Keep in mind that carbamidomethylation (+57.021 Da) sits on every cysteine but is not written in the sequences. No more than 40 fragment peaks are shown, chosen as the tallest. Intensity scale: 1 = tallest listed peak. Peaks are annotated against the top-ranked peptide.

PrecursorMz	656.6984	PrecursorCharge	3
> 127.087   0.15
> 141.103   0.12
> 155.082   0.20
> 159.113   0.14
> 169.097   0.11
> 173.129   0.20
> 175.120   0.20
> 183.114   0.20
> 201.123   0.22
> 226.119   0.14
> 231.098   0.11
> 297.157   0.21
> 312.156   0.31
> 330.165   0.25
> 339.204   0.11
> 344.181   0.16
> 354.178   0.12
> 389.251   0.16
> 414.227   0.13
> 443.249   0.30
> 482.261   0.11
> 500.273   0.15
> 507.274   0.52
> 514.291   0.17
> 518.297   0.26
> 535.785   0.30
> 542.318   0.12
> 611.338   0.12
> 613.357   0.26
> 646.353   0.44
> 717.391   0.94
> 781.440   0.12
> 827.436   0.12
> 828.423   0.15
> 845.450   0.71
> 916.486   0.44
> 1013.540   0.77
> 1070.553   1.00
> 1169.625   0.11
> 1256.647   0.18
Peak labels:
* 127.087 = internal GP-28
* 141.103 = internal PA-28
* 155.082 = internal GP
* 169.097 = internal PA
* 173.129 = a2
* 175.120 = y1
* 183.114 = b2-18
* 201.123 = b2
* 226.119 = internal GPA
* 231.098 = internal TE
* 297.157 = internal PAQ
* 312.156 = b3-18
* 330.165 = b3
* 344.181 = internal TEI
* 354.178 = internal GPAQ
* 389.251 = y3
* 414.227 = y7-18^2+
* 443.249 = b4
* 507.274 = y9^2+
* 518.297 = y4
* 535.785 = y10^2+
* 542.318 = b5
* 613.357 = b6
* 646.353 = y5
* 717.391 = y6
* 781.440 = b8-18
* 827.436 = y7-18
* 828.423 = y7-17
* 845.450 = y7
* 916.486 = y8
* 1013.540 = y9
* 1070.553 = y10
* 1169.625 = y11
* 1256.647 = y12
Proposed peptide: VTEIVAVSVGPAQAQETLR
Confidence: confident
Modified residues: none
Elemental formula: C85H146N24O29
Explained intensity: 92%
Bonds covered: 16 of 18
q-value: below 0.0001
Source protein: Electron transfer flavoprotein subunit beta (etfB, Q57AT3)
Species: Brucella abortus
Order not shown by the fragments: V1-T2, T17-L18

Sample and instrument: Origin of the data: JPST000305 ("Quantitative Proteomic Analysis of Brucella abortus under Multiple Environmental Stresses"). The sample was prepared from Brucella abortus. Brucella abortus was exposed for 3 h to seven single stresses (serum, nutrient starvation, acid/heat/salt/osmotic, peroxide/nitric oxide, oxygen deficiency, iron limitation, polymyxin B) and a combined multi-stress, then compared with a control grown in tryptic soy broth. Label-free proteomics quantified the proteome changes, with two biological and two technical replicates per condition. The enzyme used for digestion was trypsin. MS/MS acquired on Q Exactive.